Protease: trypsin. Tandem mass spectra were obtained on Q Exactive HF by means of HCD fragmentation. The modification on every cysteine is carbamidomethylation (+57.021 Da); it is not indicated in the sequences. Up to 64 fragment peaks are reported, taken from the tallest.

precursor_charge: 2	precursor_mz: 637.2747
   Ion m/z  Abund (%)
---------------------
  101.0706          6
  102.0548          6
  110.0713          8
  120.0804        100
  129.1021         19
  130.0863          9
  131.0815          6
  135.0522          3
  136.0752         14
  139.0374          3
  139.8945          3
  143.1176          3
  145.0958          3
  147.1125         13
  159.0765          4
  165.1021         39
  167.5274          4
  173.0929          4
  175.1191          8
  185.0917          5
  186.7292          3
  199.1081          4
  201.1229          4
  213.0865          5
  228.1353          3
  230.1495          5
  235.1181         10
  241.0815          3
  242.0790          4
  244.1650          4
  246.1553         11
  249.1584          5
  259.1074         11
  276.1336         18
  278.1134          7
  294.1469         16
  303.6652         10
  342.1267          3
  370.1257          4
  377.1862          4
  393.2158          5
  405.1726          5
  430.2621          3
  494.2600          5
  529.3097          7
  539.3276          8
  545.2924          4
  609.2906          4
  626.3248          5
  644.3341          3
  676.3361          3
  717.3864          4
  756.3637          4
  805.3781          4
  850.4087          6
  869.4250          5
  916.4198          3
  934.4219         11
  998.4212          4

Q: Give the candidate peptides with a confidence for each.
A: FQEEMDTVM[Oxidation]K 0.99

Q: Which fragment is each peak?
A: 101.0706 [imm(Q)]; 102.0548 [imm(E)]; 120.0804 [imm(F)]; 129.1021 [y1-H2O]; 130.0863 [y1-NH3]; 147.1125 [y1]; 230.1495 [y2-CH4SO]; 259.1074 [b2-NH3]; 276.1336 [b2]; 294.1469 [y2]; 377.1862 [a3]; 393.2158 [y3]; 405.1726 [b3]; 430.2621 [y4-CH4SO]; 494.2600 [y4]; 545.2924 [y5-CH4SO]; 609.2906 [y5]; 676.3361 [y6-CH4SO]; 805.3781 [y7-CH4SO]; 934.4219 [y8-CH4SO]; 998.4212 [y8]

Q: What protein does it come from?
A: Nucleolar GTP-binding protein 2 (GNL2, Q13823, Homo sapiens), residues 95 to 104.

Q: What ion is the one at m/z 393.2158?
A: m/z 393.2158 represents y3, namely the last 3 residues (VMK), charge 1+.

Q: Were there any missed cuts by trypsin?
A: No missed cleavages.